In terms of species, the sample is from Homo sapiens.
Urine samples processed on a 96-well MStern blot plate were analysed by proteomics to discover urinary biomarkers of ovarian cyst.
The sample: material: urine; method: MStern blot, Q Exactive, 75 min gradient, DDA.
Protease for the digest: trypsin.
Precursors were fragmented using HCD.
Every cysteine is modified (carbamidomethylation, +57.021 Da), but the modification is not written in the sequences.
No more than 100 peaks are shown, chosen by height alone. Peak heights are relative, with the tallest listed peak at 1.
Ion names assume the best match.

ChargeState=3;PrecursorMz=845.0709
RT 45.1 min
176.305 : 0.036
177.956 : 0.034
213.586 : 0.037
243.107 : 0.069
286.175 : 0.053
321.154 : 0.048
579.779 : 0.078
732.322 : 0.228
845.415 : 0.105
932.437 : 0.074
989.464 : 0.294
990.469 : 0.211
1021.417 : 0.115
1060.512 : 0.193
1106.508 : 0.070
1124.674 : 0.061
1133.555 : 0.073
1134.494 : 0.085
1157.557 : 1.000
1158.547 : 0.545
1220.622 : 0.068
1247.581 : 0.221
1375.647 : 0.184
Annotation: 732.322 y6, 932.437 y8 +SL, 989.464 y9 +G, 1060.512 y10 +A, 1157.557 y11 +P, 243.107 b2 +NQ, 1021.417 b8, 1134.494 b9 +L, 1247.581 b10 +L, 1375.647 b11 +Q, 321.154 y2-NH3, 1106.508 a9, 990.469 y9 iso1
Matches:
#1 NQCETRTMLLQPAGSLGSYSYR at M+1: 90%
Chemical formula: C106H170N32O36S2 | Monoisotopic mass: 2531.1897 Da | Intensity explained: 72% | Bonds covered: 9 of 21 | Protein match: Prostaglandin-H2 D-isomerase (PTGDS, P41222) | Species: Homo sapiens | Order taken from the database: N1-Q2, C3-M8, S15-L16, G17-R22